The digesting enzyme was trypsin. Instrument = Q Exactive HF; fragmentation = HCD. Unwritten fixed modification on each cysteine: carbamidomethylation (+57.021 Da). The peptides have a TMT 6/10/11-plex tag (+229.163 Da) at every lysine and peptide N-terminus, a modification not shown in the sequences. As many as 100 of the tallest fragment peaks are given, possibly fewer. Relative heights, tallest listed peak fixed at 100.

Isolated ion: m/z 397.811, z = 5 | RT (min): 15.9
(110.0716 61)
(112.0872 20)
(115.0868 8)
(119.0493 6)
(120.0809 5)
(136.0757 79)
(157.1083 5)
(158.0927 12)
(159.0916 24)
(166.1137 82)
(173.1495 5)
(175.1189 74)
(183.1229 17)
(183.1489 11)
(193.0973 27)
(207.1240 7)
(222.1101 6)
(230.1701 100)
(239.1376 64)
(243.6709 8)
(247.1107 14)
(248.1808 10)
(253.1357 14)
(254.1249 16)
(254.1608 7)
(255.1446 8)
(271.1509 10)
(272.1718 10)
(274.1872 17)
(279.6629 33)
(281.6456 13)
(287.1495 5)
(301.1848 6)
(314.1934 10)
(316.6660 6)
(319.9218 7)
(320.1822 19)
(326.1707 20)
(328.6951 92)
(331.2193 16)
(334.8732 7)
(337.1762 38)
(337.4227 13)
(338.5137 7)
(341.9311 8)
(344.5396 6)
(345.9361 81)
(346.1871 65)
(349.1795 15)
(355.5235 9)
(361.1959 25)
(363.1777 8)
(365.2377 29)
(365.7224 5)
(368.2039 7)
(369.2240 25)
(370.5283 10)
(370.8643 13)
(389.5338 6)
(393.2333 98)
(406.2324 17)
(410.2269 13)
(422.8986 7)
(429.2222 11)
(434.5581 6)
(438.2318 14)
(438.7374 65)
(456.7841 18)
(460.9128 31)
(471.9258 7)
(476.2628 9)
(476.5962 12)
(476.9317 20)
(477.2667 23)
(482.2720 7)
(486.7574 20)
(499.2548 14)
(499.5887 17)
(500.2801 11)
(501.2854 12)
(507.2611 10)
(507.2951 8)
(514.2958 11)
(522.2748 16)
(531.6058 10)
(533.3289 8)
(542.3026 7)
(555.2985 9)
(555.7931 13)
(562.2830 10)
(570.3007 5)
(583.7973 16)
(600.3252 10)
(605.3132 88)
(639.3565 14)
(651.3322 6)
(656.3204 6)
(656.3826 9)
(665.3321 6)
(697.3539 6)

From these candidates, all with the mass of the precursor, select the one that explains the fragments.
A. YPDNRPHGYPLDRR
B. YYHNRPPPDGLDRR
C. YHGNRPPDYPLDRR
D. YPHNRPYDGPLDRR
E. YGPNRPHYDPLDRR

A: YPDNRPHGYPLDRR. How many b and y ions match? 22 for A, 5 for B, 11 for C, 9 for D and 8 for E.

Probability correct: 0.99
Fragment annotation: y1 = 175.1189 | y2 = 331.2193 | y2++ = 166.1137 | y5 = 656.3826 | y5++ = 328.6951 | y6++ = 410.2269 | y7++ = 438.7374 | y8+++ = 338.5137 | y9++ = 555.7931 | y9+++ = 370.8643 | y10+++ = 422.8986 | y11+++ = 460.9128 | y12+++ = 499.2548 | y13+++ = 531.6058 | b1 = 393.2333 | b3 = 605.3132 | b5++ = 438.2318 | b6++ = 486.7574 | b7+++ = 370.5283 | b8++ = 583.7973 | b8+++ = 389.5338 | b9++ = 665.3321 | y1-H2O = 157.1083 | y1-NH3 = 158.0927 | y2-NH3 = 314.1934 | y3-NH3 = 429.2222 | y4-NH3 = 542.3026 | y5-NH3 = 639.3565 | y5-NH3++ = 320.1822 | b9-H2O++ = 656.3204 | a1 = 365.2377 | internal RP = 254.1608 | internal NR = 271.1509 | internal PLD = 326.1707 | internal NRP = 368.2039 | internal PLDR = 482.2720 | imm H = 110.0716 | imm R-NH3 = 112.0872 | imm Y = 136.0757 | tag ion = 230.1701 | y12+++ 13C = 499.5887